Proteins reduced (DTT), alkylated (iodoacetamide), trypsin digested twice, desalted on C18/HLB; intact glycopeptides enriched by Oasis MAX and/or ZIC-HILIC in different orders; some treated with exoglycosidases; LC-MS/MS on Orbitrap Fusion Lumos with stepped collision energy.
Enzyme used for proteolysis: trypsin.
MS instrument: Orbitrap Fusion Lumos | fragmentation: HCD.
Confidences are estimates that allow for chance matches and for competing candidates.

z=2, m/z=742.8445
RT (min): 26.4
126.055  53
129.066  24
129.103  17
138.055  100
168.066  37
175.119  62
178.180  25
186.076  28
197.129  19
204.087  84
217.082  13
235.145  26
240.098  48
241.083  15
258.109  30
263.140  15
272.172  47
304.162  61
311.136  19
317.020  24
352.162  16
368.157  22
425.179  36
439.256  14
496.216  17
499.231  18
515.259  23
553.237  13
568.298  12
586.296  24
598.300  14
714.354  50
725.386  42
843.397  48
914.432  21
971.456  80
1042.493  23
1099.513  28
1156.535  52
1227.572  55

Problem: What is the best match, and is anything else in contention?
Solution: {"EQAGGAGAEGAAGGEPR": "99%"}

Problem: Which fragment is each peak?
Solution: 175.119 (y1 +R); 272.172 (y2 +P); 515.259 (y5 +GGE); 586.296 (y6 +A); 714.354 (y8 +GA); 843.397 (y9 +E); 914.432 (y10 +A); 971.456 (y11 +G); 1042.493 (y12 +A); 1099.513 (y13 +G); 1156.535 (y14 +G); 1227.572 (y15 +A); 258.109 (b2 +EQ); 240.098 (b2-18); 241.083 (b2-17); 311.136 (b3-18); 368.157 (b4-18); 425.179 (b5-18); 496.216 (b6-18); 553.237 (b7-18); 129.066 (int AG)

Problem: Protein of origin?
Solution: Myristoylated alanine-rich C-kinase substrate (Marcks, P26645, Mus musculus), residues 203 to 219.